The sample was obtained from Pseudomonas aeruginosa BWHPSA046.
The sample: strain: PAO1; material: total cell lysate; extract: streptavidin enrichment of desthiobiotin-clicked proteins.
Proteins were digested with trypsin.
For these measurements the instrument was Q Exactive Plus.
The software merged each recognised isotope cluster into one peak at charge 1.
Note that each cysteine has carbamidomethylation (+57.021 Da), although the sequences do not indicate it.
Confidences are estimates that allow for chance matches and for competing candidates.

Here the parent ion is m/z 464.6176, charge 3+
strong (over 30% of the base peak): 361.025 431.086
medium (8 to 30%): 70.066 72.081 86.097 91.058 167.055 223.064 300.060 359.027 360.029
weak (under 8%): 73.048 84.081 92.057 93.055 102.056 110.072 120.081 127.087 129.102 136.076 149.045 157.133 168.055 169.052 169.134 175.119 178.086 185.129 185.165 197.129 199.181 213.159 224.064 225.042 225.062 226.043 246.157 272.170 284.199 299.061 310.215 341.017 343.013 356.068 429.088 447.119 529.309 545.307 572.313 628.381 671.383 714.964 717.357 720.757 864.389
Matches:
  VIALAGPVVEK[Carbamyl]PR - 35%
  something unlisted - 65%
Neutral mass: 1390.831 Da
Matched peaks:
175.119,y(1)+
272.170,y(2)+
572.313,y(4)+
671.383,y(5)+
213.159,b(2)+
284.199,b(3)+
185.165,a(2)+
70.066,imm P
72.081,imm V
86.097,imm L/I
102.056,imm E